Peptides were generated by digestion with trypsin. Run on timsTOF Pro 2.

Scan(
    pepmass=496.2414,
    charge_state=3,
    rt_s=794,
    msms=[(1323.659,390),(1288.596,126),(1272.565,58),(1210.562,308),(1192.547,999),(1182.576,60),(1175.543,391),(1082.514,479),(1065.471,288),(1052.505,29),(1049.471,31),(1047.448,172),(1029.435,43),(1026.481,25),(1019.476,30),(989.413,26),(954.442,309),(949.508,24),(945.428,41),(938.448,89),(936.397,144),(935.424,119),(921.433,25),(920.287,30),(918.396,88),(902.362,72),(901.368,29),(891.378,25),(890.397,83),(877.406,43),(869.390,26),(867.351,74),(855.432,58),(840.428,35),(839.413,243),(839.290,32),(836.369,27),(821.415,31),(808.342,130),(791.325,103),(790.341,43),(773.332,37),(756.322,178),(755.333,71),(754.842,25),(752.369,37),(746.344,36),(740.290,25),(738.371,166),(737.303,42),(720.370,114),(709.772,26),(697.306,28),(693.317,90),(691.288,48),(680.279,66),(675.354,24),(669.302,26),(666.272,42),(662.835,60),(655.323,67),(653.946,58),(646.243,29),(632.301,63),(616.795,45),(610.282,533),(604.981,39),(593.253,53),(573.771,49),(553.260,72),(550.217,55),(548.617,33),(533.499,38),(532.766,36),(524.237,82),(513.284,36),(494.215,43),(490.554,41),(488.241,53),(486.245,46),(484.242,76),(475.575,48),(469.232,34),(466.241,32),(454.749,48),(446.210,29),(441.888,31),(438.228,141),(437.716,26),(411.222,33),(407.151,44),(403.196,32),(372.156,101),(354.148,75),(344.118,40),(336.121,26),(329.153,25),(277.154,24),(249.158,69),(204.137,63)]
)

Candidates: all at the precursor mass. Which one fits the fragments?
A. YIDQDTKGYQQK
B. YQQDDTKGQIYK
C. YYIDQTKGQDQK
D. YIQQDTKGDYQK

D = YIQQDTKGDYQK.

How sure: secure
Marked peaks:
  1192.547 y10-18
  610.282 y5
  1082.514 y9
  1323.659 y11
  954.442 y8
  1210.562 y10
  1065.471 y9-17
  839.413 y7
  738.371 y6
  438.228 y3
  720.370 y6-18
  553.260 y4
  249.158 a2
  593.253 y5-17
  407.151 int DYQ
  821.415 y7-18
  441.888 y11^3
  1049.471 b9
  277.154 b2